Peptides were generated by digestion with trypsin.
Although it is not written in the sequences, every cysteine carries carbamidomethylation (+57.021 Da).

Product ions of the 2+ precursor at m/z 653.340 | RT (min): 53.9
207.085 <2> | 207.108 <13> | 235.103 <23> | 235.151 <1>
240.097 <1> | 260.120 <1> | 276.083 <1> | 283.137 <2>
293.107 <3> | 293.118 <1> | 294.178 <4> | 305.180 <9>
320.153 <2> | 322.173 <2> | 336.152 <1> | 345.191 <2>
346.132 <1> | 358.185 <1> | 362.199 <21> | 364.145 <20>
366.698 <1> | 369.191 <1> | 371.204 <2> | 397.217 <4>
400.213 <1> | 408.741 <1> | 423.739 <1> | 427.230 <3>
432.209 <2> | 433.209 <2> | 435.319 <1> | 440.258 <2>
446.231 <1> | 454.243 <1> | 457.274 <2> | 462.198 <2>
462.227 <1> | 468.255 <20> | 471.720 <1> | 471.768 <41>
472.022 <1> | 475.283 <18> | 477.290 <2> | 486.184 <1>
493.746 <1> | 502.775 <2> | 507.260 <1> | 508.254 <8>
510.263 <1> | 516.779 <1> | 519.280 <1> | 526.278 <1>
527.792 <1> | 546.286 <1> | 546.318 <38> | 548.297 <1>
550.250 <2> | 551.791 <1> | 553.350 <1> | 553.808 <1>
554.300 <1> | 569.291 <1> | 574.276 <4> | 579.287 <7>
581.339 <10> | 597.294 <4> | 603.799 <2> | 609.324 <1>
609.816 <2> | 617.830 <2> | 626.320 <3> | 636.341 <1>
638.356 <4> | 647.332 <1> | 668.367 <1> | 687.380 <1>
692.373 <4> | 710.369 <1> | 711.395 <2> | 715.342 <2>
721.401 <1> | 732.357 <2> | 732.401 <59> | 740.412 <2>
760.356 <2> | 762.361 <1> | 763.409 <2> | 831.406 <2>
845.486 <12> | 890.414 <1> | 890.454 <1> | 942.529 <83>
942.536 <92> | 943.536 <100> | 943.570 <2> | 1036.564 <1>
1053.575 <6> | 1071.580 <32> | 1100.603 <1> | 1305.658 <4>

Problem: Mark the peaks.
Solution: y3 +TGK 305.180, y4 +G 362.199, y5 +I 475.283, y6 +A 546.318, y7 +W 732.401, y7++ 366.698, y8 +I 845.486, y9 +P 942.536, y9++ 471.768, y10 +E 1071.580, y11++ +Y 617.830, b2 +AY 235.103, b3 +E 364.145, b5 +PI 574.276, b6 +W 760.356, b7 +A 831.406, y5-H2O 457.274, y7-NH3++ 358.185, y10-H2O 1053.575, y10-NH3++ 527.792, y11-NH3++ 609.324, b3-H2O 346.132, a2 207.108, a3 336.152, a5 546.286, int. IWA 371.204, int. PIW 397.217, int. PIWA 468.255, int. PIWAI 581.339, int. PIWAIG 638.356, y9 isotope 943.536

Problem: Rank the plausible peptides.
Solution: AYEPIWAIGTGK
ID confidence: confident
Competing matches: nothing close

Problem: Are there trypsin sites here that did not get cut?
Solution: Count: 0.

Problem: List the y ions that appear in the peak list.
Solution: y3, y4, y5, y6, y7, y8, y9, y10 and y11.